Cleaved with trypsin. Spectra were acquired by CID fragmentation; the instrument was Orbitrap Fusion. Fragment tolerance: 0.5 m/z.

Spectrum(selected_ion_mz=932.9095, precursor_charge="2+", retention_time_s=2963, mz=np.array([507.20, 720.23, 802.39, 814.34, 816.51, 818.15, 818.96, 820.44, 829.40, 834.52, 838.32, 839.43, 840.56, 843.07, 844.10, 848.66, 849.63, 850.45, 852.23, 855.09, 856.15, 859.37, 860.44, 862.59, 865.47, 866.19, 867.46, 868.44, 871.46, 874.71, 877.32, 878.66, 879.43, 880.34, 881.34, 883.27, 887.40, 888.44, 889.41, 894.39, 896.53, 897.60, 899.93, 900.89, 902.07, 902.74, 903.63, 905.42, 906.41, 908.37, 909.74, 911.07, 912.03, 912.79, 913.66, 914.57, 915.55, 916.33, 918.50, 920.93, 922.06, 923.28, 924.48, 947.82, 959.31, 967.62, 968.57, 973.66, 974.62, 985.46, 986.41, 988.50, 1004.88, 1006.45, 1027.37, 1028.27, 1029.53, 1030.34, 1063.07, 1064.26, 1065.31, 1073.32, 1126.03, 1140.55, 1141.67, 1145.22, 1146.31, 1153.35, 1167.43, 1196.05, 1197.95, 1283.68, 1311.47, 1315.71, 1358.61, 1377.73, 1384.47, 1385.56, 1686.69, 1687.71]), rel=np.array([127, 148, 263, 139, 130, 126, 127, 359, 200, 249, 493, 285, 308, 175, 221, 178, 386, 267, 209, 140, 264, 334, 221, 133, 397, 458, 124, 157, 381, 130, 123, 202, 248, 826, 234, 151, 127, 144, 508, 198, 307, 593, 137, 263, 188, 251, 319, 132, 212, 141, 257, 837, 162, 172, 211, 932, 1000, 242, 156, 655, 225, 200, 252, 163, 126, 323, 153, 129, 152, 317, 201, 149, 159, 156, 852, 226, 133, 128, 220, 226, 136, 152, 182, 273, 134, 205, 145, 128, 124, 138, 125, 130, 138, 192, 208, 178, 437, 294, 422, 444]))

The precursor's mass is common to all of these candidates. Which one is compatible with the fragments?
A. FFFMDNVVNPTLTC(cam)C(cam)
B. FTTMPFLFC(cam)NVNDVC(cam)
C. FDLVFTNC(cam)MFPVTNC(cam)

The peptide is FTTMPFLFC(cam)NVNDVC(cam) (B). The b and y ions that match come to 4 for A, 11 for B and 3 for C.

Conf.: 99%
Fragment ions: 507.20: y4 | 720.23: y6 +NV | 880.34: y7 +C(cam) | 1027.37: y8 +F | 1140.55: y9 +L | 1384.47: y11 +PF | 838.32: b7 | 985.46: b8 +F | 1358.61: b11 +C(cam)NV | 1686.69: b14 +NDV | 839.43: b7 iso1 | 881.34: y7 iso1 | 986.41: b8 iso1 | 1028.27: y8 iso1 | 1141.67: y9 iso1 | 1385.56: y11 iso1 | 1687.71: b14 iso1